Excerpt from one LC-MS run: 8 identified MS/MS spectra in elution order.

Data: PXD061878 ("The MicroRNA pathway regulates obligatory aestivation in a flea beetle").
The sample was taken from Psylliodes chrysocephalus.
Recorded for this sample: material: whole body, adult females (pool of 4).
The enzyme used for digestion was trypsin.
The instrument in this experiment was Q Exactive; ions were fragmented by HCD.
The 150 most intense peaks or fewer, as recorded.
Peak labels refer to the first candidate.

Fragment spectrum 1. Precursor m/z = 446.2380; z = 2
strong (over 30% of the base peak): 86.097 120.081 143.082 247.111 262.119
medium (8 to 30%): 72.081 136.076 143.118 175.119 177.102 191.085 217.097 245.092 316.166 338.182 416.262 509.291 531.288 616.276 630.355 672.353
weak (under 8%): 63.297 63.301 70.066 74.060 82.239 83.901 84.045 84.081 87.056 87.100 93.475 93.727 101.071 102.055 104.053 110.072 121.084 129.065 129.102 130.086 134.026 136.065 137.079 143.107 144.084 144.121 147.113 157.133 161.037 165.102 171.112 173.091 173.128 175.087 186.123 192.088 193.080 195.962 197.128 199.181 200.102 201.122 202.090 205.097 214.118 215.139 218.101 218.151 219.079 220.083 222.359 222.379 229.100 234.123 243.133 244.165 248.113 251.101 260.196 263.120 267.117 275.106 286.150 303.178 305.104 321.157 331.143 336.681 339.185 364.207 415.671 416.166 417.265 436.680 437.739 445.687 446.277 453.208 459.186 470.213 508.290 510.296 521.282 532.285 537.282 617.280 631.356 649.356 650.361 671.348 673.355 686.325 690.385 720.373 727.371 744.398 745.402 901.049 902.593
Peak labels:
- 175.119: y1 +R
- 303.178: y2 +Q
- 416.262: y3 +L
- 531.288: y4 +D
- 630.355: y5 +V
- 744.398: y6 +N
- 262.119: b2 +FN
- 286.150: y2-NH3
- 727.371: y6-NH3
- 245.092: b2-NH3
- 459.186: b4-NH3
- 234.123: a2
- 186.123: int(NV-CO)
- 214.118: int(NV)
- 72.081: immonium V
- 84.045: immonium Q-NH3
- 86.097: immonium L/I
- 87.056: immonium N
- 101.071: immonium Q
- 120.081: immonium F
- 87.100: immonium L/I 13C
- 121.084: immonium F 13C
- 263.120: b2 13C
- 417.265: y3 13C
- 631.356: y5 13C
- 745.402: y6 13C
Top candidate: FNVDLQR (0.99)
Modifications: none
Neutral mass: 890.461 Da

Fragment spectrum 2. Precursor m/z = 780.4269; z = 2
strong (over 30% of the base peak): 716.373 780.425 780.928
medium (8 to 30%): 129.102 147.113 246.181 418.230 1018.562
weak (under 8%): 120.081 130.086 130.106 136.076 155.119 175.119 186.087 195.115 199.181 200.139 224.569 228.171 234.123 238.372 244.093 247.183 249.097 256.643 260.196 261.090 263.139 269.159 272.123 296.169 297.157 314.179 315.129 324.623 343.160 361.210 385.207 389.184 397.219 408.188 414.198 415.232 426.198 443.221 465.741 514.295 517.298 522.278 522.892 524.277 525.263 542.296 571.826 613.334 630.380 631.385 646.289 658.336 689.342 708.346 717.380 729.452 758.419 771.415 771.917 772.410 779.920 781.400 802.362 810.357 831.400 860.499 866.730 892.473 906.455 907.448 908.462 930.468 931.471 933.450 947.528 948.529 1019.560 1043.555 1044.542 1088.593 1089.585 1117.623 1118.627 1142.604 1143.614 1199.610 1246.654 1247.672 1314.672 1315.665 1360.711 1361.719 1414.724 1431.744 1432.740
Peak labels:
- 147.113: y1 +K
- 246.181: y2 +V
- 361.210: y3 +D
- 418.230: y4 +G
- 517.298: y5 +V
- 630.380: y6 +L
- 729.452: y7 +V
- 860.499: y8 +M
- 947.528: y9 +S
- 1018.562: y10 +A
- 1117.623: y11 +V
- 1246.654: y12 +E
- 1360.711: y13 +N
- 1431.744: y14 +A
- 716.373: y14^2
- 200.139: b2 +KA
- 314.179: b3 +N
- 443.221: b4 +E
- 542.296: b5 +V
- 613.334: b6 +A
- 831.400: b8 +SM
- 930.468: b9 +V
- 465.741: b9^2
- 1043.555: b10 +L
- 522.278: b10^2
- 1142.604: b11 +V
- 571.826: b11^2
- 1314.672: b13 +GD
- 129.102: y1-H2O
- 130.086: y1-NH3
- 228.171: y2-H2O
- 1414.724: y14-NH3
- 296.169: b3-H2O
- 297.157: b3-NH3
- 426.198: b4-NH3
- 524.277: b5-H2O
- 525.263: b5-NH3
- 415.232: a4
- 514.295: a5
- 771.415: prec-H2O^2
- 771.917: prec-NH3^2
- 780.425: prec^2
- 186.087: int(AN)
- 244.093: int(NE)
- 272.123: int(VGD)
- 315.129: int(ANE)
- 343.160: int(NEV)
- 385.207: int(LVGD)
- 389.184: int(VASM)
- 414.198: int(ANEV)
- 130.106: y1-H2O 13C
- 247.183: y2 13C
- 631.385: y6 13C
- 780.928: prec^2 13C
- 931.471: b9 13C
- 948.529: y9 13C
- 1019.560: y10 13C
- 1118.627: y11 13C
- 1143.614: b11 13C
- 1315.665: b13 13C
- 1361.719: y13 13C
- 1432.740: y14 13C
Top candidate: KANEVASMVLVGDVK (0.99)
Modifications: none
Neutral mass: 1558.839 Da

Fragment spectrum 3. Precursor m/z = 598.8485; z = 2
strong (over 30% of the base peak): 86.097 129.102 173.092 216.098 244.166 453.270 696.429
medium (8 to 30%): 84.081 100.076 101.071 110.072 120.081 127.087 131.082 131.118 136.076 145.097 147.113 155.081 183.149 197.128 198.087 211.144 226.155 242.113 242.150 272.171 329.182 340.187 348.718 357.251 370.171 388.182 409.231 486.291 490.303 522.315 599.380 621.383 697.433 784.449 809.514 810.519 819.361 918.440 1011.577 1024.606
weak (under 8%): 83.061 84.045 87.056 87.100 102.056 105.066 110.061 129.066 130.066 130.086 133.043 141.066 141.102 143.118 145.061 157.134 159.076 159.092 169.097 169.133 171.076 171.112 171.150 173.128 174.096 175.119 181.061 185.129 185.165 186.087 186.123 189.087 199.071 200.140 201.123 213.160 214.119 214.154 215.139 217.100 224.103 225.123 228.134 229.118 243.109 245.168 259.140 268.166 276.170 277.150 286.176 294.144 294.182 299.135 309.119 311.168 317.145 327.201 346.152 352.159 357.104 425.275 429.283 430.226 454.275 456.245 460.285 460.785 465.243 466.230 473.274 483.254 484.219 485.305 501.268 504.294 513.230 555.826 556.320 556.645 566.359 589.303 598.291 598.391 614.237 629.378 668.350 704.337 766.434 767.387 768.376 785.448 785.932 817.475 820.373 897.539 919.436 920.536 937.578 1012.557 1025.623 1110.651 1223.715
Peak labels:
- 147.113: y1 +K
- 244.166: y2 +P
- 357.251: y3 +L
- 486.291: y4 +E
- 696.429: y6 +PI
- 348.718: y6^2
- 809.514: y7 +L
- 937.578: y8 +Q
- 1024.606: y9 +S
- 173.092: b2 +AT
- 388.182: b4 +SQ
- 501.268: b5 +L
- 129.102: y1-H2O
- 130.086: y1-NH3
- 226.155: y2-H2O
- 460.285: y8-H2O^2
- 504.294: y9-NH3^2
- 155.081: b2-H2O
- 242.113: b3-H2O
- 370.171: b4-H2O
- 483.254: b5-H2O
- 145.097: a2
- 473.274: a5
- 299.135: int(TSQ-H2O)
- 317.145: int(TSQ)
- 329.182: int(SQL)
- 340.187: int(PIE)
- 453.270: int(LPIE)
- 84.045: immonium E-H2O
- 84.081: immonium K-NH3
- 86.097: immonium L/I
- 101.071: immonium Q
- 102.056: immonium E
- 87.100: immonium L/I 13C
- 174.096: b2 13C
- 245.168: y2 13C
- 454.275: int(LPIE) 13C
- 460.785: y8-H2O^2 13C
- 697.433: y6 13C
- 810.519: y7 13C
Top candidate: ATSQLPIELPK (0.99)
Modifications: none
Neutral mass: 1195.682 Da

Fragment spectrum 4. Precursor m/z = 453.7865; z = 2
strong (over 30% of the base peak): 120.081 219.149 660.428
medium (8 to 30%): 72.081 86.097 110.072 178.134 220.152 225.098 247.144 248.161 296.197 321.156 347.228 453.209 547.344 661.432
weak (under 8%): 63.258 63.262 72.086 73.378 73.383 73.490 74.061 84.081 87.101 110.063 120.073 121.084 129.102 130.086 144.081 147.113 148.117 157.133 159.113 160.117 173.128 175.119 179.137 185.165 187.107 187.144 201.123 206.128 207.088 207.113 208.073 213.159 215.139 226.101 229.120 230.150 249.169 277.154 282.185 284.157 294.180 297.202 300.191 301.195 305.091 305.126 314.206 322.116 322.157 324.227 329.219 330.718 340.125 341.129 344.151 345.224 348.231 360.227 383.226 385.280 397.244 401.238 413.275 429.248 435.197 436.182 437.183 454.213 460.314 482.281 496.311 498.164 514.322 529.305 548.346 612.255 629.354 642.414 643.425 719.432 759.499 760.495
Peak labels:
- 147.113: y1 +K
- 248.161: y2 +T
- 347.228: y3 +V
- 460.314: y4 +I
- 547.344: y5 +S
- 660.428: y6 +L
- 330.718: y6^2
- 759.499: y7 +V
- 247.144: b2 +FV
- 360.227: b3 +L
- 129.102: y1-H2O
- 130.086: y1-NH3
- 230.150: y2-H2O
- 329.219: y3-H2O
- 642.414: y6-H2O
- 429.248: b4-H2O
- 219.149: a2
- 173.128: int(LS-CO)
- 185.165: int(VL-CO)
- 201.123: int(LS)
- 213.159: int(VL)
- 296.197: int(LSI-H2O)
- 300.191: int(VLS)
- 314.206: int(LSI)
- 401.238: int(SIVT)
- 413.275: int(VLSI)
- 72.081: immonium V
- 74.061: immonium T
- 84.081: immonium K-NH3
- 86.097: immonium L/I
- 120.081: immonium F
- 87.101: immonium L/I 13C
- 121.084: immonium F 13C
- 148.117: y1 13C
- 220.152: a2 13C
- 297.202: int(LSI-H2O) 13C
- 301.195: int(VLS) 13C
- 348.231: y3 13C
- 548.346: y5 13C
- 661.432: y6 13C
Top candidate: FVLSIVTK (0.99)
Modifications: none
Neutral mass: 905.558 Da

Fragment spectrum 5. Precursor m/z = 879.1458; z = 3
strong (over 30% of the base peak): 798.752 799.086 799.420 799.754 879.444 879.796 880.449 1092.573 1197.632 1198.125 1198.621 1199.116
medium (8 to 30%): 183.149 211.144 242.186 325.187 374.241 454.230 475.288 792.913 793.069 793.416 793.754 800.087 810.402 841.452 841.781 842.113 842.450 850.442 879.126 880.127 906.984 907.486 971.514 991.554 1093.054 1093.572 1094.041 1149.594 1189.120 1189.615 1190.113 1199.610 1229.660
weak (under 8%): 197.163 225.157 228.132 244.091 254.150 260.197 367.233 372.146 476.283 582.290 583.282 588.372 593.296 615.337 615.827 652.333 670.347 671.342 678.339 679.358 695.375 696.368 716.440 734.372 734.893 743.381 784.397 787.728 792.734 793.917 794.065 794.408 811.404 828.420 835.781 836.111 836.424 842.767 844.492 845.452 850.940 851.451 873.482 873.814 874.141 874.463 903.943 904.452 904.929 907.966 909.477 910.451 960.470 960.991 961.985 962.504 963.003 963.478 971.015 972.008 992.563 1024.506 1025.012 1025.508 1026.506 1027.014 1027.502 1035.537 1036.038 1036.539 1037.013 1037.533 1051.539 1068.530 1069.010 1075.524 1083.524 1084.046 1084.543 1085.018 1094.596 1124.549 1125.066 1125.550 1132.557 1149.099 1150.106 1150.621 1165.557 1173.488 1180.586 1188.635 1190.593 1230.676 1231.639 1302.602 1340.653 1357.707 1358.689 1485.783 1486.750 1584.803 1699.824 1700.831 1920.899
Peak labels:
- 260.197: y2 +LK
- 374.241: y3 +N
- 475.288: y4 +T
- 588.372: y5 +I
- 844.492: y7 +QQ
- 991.554: y8 +F
- 1229.660: y10 +HT
- 615.337: y10^2
- 679.358: y11^2 +Q
- 1485.783: y12 +Q
- 850.442: y14^2 +DV
- 906.984: y15^2 +L
- 971.015: y16^2 +Q
- 1035.537: y17^2 +E
- 1149.099: y19^2 +LN
- 1197.632: y20^2 +P
- 798.752: y20^3
- 841.452: y21^3 +K
- 242.186: b2 +IK
- 962.504: y16-NH3^2
- 1084.046: y18-NH3^2
- 1189.120: y20-NH3^2
- 225.157: b2-NH3
- 695.375: b12-NH3^2
- 183.149: int(PL-CO)
- 211.144: int(PL)
- 244.091: int(NE)
- 325.187: int(PLN)
- 454.230: int(PLNE)
- 582.290: int(PLNEQ)
- 799.086: y20^3 13C
- 799.420: y20^3 13C2
- 799.754: y20^3 13C3
- 841.781: y21^3 13C
- 842.113: y21^3 13C2
- 842.450: y21^3 13C3
- 850.940: y14^2 13C
- 907.486: y15^2 13C
- 963.003: y16-NH3^2 13C
- 971.514: y16^2 13C
- 972.008: y16^2 13C2
- 992.563: y8 13C
- 1036.038: y17^2 13C
- 1036.539: y17^2 13C2
- 1084.543: y18-NH3^2 13C
- 1149.594: y19^2 13C
- 1150.106: y19^2 13C2
- 1189.615: y20-NH3^2 13C
- 1190.113: y20-NH3^2 13C2
- 1198.125: y20^2 13C
- 1198.621: y20^2 13C2
- 1199.116: y20^2 13C3
Top candidate: IKPLNEQLDVQQHTFQQITNLK (0.99)
Modifications: none
Neutral mass: 2634.416 Da

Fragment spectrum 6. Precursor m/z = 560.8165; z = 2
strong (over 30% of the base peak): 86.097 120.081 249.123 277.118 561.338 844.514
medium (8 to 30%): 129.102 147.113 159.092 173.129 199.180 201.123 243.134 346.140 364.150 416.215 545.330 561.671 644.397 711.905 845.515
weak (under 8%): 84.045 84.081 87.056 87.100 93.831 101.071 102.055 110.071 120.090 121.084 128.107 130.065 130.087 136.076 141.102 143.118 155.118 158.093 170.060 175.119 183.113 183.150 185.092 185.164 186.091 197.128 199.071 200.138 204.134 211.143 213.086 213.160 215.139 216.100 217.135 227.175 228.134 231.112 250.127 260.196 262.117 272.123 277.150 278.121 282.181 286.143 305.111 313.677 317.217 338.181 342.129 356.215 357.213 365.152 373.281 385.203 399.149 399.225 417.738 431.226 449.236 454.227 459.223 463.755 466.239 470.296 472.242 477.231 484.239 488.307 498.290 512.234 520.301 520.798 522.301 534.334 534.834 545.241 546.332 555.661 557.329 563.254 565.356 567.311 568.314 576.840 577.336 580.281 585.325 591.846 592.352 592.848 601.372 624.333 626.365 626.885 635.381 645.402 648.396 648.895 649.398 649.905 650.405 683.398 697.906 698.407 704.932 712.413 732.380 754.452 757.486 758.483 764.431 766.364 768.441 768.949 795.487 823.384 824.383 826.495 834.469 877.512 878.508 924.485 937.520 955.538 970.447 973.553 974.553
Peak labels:
- 147.113: y1 +K
- 260.196: y2 +I
- 373.281: y3 +L
- 488.307: y4 +D
- 545.330: y5 +G
- 644.397: y6 +V
- 757.486: y7 +L
- 844.514: y8 +S
- 973.553: y9 +E
- 277.118: b2 +FE
- 364.150: b3 +S
- 477.231: b4 +L
- 129.102: y1-H2O
- 130.087: y1-NH3
- 470.296: y4-H2O
- 826.495: y8-H2O
- 955.538: y9-H2O
- 346.140: b3-H2O
- 459.223: b4-H2O
- 249.123: a2
- 449.236: a4
- 173.129: int(SL-CO)
- 183.113: int(SL-H2O)
- 185.164: int(LV-CO)
- 199.180: int(LI-CO)
- 201.123: int(SL)
- 213.160: int(LV)
- 227.175: int(LI)
- 272.123: int(VGD)
- 357.213: int(SLVG)
- 399.225: int(GDLI)
- 84.045: immonium E-H2O
- 84.081: immonium K-NH3
- 86.097: immonium L/I
- 102.055: immonium E
- 120.081: immonium F
- 87.100: immonium L/I 13C
- 121.084: immonium F 13C
- 250.127: a2 13C
- 278.121: b2 13C
- 365.152: b3 13C
- 546.332: y5 13C
- 645.402: y6 13C
- 758.483: y7 13C
- 845.515: y8 13C
- 974.553: y9 13C
Top candidate: FESLVGDLIK (0.99)
Modifications: none
Neutral mass: 1119.618 Da

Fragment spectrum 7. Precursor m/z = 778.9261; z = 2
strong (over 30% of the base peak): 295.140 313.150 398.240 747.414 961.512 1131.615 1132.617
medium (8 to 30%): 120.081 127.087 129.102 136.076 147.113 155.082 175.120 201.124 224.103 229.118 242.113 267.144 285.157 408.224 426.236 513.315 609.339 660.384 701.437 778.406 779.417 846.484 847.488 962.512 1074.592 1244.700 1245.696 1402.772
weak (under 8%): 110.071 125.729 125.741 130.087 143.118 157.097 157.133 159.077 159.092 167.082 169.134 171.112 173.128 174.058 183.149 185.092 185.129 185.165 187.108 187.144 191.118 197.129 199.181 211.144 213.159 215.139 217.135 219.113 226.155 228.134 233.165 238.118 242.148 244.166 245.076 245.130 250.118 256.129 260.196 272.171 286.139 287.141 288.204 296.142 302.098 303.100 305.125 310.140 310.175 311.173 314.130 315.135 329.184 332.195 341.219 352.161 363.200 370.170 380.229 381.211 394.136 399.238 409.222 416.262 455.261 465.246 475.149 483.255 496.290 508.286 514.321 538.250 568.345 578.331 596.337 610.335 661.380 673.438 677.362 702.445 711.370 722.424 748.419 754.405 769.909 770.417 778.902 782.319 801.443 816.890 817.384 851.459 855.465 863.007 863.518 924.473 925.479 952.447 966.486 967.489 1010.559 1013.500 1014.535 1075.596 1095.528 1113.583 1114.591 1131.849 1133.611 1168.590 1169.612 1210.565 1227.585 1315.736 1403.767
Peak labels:
- 175.120: y1 +R
- 288.204: y2 +L
- 416.262: y4 +GA
- 513.315: y5 +P
- 660.384: y6 +F
- 747.414: y7 +S
- 846.484: y8 +V
- 961.512: y9 +D
- 1074.592: y10 +L
- 1131.615: y11 +G
- 1244.700: y12 +I
- 1315.736: y13 +A
- 1402.772: y14 +S
- 155.082: b2 +GP
- 242.113: b3 +S
- 313.150: b4 +A
- 426.236: b5 +I
- 483.255: b6 +G
- 596.337: b7 +L
- 711.370: b8 +D
- 399.238: y4-NH3
- 496.290: y5-NH3
- 224.103: b3-H2O
- 295.140: b4-H2O
- 408.224: b5-H2O
- 465.246: b6-H2O
- 578.331: b7-H2O
- 127.087: a2
- 285.157: a4
- 398.240: a5
- 455.261: a6
- 568.345: a7
- 143.118: int(IG-CO)
- 157.097: int(PS-CO)
- 157.133: int(AI-CO)
- 159.077: int(SA)
- 167.082: int(PS-H2O)
- 171.112: int(IG)
- 185.092: int(PS)
- 185.129: int(AI)
- 187.108: int(VS)
- 201.124: int(LD-CO)
- 217.135: int(FP-CO)
- 229.118: int(LD)
- 238.118: int(PSA-H2O)
- 242.148: int(AIG)
- 245.130: int(FP)
- 256.129: int(PSA)
- 286.139: int(GLD)
- 329.184: int(SAIG)
- 120.081: immonium F
- 287.141: int(GLD) 13C
- 296.142: b4-H2O 13C
- 514.321: y5 13C
- 748.419: y7 13C
- 847.488: y8 13C
- 962.512: y9 13C
- 1075.596: y10 13C
- 1132.617: y11 13C
- 1133.611: y11 13C2
- 1245.696: y12 13C
- 1403.767: y14 13C
Top candidate: GPSAIGLDVSFPGALR (0.99)
Modifications: none
Neutral mass: 1555.838 Da

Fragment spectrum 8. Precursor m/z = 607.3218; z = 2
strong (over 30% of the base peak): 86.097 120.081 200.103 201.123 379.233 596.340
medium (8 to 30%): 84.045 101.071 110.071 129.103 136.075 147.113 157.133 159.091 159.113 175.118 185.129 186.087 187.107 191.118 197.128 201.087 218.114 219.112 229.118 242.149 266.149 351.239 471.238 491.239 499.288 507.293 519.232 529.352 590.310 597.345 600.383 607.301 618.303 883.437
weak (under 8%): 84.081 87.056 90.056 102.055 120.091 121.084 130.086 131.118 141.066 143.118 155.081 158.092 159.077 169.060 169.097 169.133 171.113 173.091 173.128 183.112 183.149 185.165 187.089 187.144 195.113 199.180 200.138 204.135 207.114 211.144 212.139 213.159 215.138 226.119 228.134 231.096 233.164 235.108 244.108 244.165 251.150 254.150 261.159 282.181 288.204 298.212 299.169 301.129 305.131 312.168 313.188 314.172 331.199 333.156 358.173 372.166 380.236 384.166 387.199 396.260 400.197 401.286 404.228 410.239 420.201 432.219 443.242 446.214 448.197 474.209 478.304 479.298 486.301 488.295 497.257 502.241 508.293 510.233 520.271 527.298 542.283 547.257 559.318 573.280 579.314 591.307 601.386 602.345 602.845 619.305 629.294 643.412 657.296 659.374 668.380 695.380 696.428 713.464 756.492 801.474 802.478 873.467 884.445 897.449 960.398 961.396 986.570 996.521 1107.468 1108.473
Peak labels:
- 90.056: y1 +A
- 218.114: y2 +Q
- 331.199: y3 +I
- 499.288: y5 +PA
- 596.340: y6 +P
- 219.112: b2 +AF
- 333.156: b4 +GG
- 519.232: b5 +W
- 618.303: b6 +V
- 883.437: b9 +PPA
- 996.521: b10 +I
- 200.103: y2-H2O
- 201.087: y2-NH3
- 313.188: y3-H2O
- 314.172: y3-NH3
- 579.314: y6-NH3
- 191.118: a2
- 491.239: a5
- 590.310: a6
- 266.149: int(PPA)
- 282.181: int(PAI)
- 301.129: int(GGW)
- 379.233: int(PPAI)
- 400.197: int(GGWV)
- 410.239: int(PAIQ)
- 448.197: int(FGGW)
- 507.293: int(PPAIQ)
- 84.045: immonium Q-NH3
- 86.097: immonium L/I
- 101.071: immonium Q
- 120.081: immonium F
- 159.091: immonium W
- 121.084: immonium F 13C
- 380.236: int(PPAI) 13C
- 508.293: int(PPAIQ) 13C
- 597.345: y6 13C
- 619.305: b6 13C
- 884.445: b9 13C
Top candidate: AFGGWVPPAIQA (0.99)
Modifications: none
Neutral mass: 1212.629 Da